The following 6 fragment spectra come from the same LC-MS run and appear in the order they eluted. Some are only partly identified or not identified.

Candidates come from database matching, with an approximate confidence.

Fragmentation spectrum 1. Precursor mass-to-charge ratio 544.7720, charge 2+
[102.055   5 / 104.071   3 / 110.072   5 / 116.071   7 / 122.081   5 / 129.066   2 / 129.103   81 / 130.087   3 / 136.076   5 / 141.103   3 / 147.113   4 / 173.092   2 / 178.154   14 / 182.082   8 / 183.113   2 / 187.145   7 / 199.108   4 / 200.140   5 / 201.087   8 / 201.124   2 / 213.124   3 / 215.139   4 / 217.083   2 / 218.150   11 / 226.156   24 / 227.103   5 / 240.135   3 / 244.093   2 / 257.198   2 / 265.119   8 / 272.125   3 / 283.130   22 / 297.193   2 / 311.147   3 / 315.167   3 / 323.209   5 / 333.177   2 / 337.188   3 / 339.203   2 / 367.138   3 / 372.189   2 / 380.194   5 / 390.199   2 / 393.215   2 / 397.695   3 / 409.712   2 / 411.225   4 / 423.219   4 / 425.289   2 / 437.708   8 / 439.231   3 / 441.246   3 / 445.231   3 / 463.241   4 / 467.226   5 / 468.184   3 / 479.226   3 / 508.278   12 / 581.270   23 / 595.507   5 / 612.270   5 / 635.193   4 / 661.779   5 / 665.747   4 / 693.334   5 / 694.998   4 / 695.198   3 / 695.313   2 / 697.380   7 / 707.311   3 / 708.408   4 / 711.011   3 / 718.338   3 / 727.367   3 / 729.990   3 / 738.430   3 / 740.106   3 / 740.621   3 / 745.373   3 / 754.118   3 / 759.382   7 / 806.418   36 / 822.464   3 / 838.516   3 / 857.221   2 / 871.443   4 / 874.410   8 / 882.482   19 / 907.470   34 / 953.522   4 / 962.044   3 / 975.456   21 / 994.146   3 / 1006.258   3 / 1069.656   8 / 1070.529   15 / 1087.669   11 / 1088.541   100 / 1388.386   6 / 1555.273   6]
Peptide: LTDHNPKTY
Assignment confidence: 99%
Also possible: none found
Peak labels: [(1088.541, "prec"), (806.418, "b7"), (907.470, "b8"), (581.270, "b5"), (283.130, "y2"), (975.456, "y8"), (508.278, "y4"), (437.708, "y7++"), (874.410, "y7"), (265.119, "y2-H2O"), (182.082, "y1"), (759.382, "y6"), (187.145, "a2"), (110.072, "immonium H"), (467.226, "b4"), (380.194, "y6++"), (136.076, "immonium Y"), (215.139, "b2"), (411.225, "y3"), (367.138, "int DHN"), (479.226, "y8-H2O++"), (445.231, "b8-H2O++"), (439.231, "a4"), (441.246, "int NPKT"), (468.184, "int TDHN"), (393.215, "y3-H2O")]

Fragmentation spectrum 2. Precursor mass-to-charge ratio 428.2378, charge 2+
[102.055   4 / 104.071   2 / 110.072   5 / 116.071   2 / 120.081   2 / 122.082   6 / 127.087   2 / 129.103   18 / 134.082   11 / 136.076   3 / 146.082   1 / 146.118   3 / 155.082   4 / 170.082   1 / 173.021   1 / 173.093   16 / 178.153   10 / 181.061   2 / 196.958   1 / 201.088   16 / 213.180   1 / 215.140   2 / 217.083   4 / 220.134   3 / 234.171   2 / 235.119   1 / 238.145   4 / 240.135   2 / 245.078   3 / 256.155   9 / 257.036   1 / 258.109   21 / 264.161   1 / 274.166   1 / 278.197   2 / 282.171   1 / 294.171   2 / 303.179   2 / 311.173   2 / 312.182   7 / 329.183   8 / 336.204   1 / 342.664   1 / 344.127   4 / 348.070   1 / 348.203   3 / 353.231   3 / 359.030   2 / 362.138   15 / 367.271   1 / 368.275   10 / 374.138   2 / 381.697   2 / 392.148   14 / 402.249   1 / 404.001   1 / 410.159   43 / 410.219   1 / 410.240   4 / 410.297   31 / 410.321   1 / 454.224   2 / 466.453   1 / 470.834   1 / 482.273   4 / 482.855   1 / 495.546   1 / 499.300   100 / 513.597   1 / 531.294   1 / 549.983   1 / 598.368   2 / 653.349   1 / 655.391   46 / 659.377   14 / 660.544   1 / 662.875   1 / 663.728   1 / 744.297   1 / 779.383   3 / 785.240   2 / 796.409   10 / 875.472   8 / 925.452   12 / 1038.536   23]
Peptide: AEGVPVRGA
Assignment confidence: 99%
Also possible: none found
Peak labels: [(499.300, "y5"), (655.391, "y7"), (258.109, "b3"), (201.088, "b2"), (173.093, "a2"), (102.055, "immonium E"), (482.273, "y5-NH3"), (353.231, "int PVR"), (303.179, "y3"), (598.368, "y6"), (402.249, "y4")]

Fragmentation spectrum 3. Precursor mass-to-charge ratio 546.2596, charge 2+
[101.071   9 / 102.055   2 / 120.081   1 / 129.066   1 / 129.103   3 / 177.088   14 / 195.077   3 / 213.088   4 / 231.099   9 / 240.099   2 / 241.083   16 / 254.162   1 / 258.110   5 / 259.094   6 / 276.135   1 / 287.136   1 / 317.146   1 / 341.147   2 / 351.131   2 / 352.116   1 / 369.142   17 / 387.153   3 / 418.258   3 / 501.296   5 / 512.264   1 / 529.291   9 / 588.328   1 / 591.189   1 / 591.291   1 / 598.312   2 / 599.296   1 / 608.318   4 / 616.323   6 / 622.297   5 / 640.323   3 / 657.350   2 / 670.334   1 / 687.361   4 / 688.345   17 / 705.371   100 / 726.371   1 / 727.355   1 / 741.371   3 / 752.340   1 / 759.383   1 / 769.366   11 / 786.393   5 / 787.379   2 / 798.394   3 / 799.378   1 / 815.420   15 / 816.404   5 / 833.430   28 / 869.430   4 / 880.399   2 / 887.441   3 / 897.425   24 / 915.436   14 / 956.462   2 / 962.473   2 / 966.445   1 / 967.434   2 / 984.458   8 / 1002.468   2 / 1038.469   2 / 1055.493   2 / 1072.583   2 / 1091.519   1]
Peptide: EEQPRFQSA
Assignment confidence: 99%
Also possible: none found
Peak labels: [(705.371, "y6"), (833.430, "y7"), (897.425, "b7-H2O"), (369.142, "b3-H2O"), (688.345, "y6-NH3"), (241.083, "b2-H2O"), (815.420, "y7-H2O"), (915.436, "b7"), (177.088, "y2"), (769.366, "b6-H2O"), (231.099, "a2"), (529.291, "int QPRF"), (101.071, "immonium Q"), (984.458, "b8-H2O"), (259.094, "b2"), (616.323, "int PRFQS"), (816.404, "y7-NH3"), (258.110, "int EQ"), (622.297, "b5-H2O"), (687.361, "y6-H2O"), (608.318, "y5"), (387.153, "b3"), (887.441, "a7"), (240.099, "int EQ-H2O"), (787.379, "b6"), (1002.468, "b8"), (962.473, "y8"), (102.055, "a1"), (1091.519, "prec"), (591.291, "y5-NH3"), (276.135, "int FQ"), (120.081, "immonium F"), (759.383, "a6"), (287.136, "y3-H2O"), (254.162, "int PR")]

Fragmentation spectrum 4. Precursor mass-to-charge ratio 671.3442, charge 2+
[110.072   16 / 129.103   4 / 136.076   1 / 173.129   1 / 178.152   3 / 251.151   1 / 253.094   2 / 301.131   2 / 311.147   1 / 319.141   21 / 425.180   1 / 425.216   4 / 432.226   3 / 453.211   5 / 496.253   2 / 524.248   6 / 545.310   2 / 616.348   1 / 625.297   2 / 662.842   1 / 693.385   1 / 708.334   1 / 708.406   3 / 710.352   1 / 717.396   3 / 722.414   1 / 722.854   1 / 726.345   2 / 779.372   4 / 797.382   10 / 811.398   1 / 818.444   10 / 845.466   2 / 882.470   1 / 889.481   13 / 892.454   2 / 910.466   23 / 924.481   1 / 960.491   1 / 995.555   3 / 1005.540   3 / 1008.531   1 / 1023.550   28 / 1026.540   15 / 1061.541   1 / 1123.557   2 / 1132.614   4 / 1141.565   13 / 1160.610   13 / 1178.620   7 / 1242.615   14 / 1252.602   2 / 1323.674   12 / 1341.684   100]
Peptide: VTDHATTALLHY
Assignment confidence: 99%
Also possible: none found
Peak labels: [(1341.684, "prec"), (1023.550, "b10"), (910.466, "b9"), (319.141, "y2"), (110.072, "immonium H"), (1026.540, "y9"), (1242.615, "y11"), (1160.610, "b11"), (1141.565, "y10"), (889.481, "y8"), (818.444, "y7"), (797.382, "b8"), (524.248, "b5"), (453.211, "b4"), (425.216, "a4"), (1132.614, "a11"), (779.372, "b8-H2O"), (1005.540, "b10-H2O"), (432.226, "y3"), (717.396, "y6"), (995.555, "a10"), (625.297, "b6"), (892.454, "b9-H2O"), (1123.557, "y10-H2O"), (496.253, "a5"), (726.345, "b7"), (301.131, "y2-H2O"), (545.310, "y4"), (253.094, "int DH"), (173.129, "a2"), (1008.531, "y9-H2O"), (136.076, "immonium Y"), (616.348, "y5"), (251.151, "int LH"), (708.334, "b7-H2O"), (425.180, "int TDHA"), (882.470, "a9")]

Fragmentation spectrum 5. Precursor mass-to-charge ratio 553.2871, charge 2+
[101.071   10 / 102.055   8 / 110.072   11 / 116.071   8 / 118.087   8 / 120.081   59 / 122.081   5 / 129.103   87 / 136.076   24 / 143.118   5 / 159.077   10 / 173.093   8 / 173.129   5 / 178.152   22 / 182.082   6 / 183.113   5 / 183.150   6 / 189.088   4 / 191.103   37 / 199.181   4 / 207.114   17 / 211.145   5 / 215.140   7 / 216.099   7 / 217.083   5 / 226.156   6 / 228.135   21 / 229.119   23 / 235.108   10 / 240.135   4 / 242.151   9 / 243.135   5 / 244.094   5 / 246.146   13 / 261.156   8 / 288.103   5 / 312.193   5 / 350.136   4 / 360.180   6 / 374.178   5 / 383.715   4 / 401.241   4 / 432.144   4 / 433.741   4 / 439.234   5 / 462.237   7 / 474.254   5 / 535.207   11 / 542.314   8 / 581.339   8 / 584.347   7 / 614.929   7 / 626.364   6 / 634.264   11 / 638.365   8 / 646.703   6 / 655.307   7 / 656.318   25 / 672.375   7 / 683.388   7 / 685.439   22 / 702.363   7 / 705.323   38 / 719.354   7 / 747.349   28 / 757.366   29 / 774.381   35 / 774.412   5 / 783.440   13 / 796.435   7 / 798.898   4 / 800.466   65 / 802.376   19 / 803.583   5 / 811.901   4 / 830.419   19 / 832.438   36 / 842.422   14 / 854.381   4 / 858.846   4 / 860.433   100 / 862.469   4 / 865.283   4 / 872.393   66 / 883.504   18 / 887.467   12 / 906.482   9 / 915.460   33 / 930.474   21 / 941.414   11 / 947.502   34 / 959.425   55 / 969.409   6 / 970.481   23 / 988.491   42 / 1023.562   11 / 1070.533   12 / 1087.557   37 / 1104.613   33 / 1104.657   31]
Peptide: GTM[Oxidation]DGRILQV
Assignment confidence: 99%
Also possible: none found
Peak labels: [(860.433, "b8"), (800.466, "y7"), (988.491, "b9"), (832.438, "a8"), (947.502, "y8"), (747.349, "b7"), (970.481, "b9-H2O"), (229.119, "y2-NH3"), (685.439, "y6"), (228.135, "y2-H2O"), (930.474, "y8-NH3"), (883.504, "y8-CH4SO"), (842.422, "b8-H2O"), (783.440, "y7-NH3"), (246.146, "y2"), (634.264, "b6"), (159.077, "b2"), (101.071, "immonium Q"), (118.087, "y1"), (719.354, "a7"), (796.435, "b8-CH4SO"), (288.103, "b3-H2O"), (474.254, "y8++"), (374.178, "b7++")]
Likely also present: NEKEGFPITA (2+), giving y2 191.103, b2 244.094, y4 401.241, b6 705.323, b7 802.376, y8 862.469, b8 915.460

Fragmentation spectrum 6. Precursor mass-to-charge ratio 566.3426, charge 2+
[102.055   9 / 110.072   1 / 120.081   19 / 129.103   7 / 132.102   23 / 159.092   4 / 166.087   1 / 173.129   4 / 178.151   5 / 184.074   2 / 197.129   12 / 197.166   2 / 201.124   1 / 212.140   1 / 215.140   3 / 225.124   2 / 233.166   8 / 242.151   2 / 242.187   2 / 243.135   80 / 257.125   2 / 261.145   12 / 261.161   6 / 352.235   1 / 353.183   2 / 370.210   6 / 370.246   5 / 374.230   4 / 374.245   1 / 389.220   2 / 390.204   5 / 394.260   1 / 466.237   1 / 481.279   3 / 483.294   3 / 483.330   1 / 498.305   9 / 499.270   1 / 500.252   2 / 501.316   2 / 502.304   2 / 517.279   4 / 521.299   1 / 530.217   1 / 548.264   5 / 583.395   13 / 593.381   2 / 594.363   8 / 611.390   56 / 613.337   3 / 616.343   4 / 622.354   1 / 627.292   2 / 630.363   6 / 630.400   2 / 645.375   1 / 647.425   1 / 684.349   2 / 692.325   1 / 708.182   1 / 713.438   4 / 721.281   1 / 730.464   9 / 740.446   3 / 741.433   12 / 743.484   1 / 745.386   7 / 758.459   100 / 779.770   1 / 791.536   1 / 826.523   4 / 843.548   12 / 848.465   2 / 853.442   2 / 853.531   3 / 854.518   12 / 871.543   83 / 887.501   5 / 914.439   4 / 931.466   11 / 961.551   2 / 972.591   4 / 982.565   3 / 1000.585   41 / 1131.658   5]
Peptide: KLQQIFIEL
Assignment confidence: 50%
Also possible: KLQQLFIEL (confidence 50%)
The I/L forms fit the peaks equally well.
Peak labels (best match): [(758.459, "b6"), (871.543, "b7"), (243.135, "y2-H2O"), (611.390, "b5"), (1000.585, "b8"), (132.102, "y1"), (120.081, "immonium F"), (583.395, "a5"), (843.548, "a7"), (741.433, "b6-NH3"), (261.145, "y2"), (854.518, "b7-NH3"), (730.464, "a6"), (102.055, "immonium E"), (498.305, "b4"), (594.363, "b5-NH3"), (233.166, "int IF-CO"), (261.161, "int IF"), (370.210, "int LQQ"), (390.204, "int FIE"), (370.246, "b3"), (972.591, "a8"), (374.230, "y3"), (517.279, "int QQIF"), (483.294, "int LQQI"), (853.531, "b7-H2O"), (481.279, "b4-NH3"), (740.446, "b6-H2O"), (257.125, "int QQ"), (502.304, "int QIFI"), (242.187, "b2"), (593.381, "b5-H2O"), (389.220, "int QIF"), (242.151, "int LQ"), (352.235, "b3-H2O"), (521.299, "y4"), (374.245, "int IFI")]

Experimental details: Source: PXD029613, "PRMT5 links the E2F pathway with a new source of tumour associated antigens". Biological source: Homo sapiens. HLA class I complexes immunoprecipitated with W6/32 antibody, eluted with acetic acid, peptides separated on ProSwift RP-1S into two pooled fractions (even/odd), label-free, Orbitrap Fusion Lumos. Sample details: strain: HCT116; material: colon cancer cells. Protease treatment was omitted before the peptides were measured. Acquired on Orbitrap Fusion Lumos.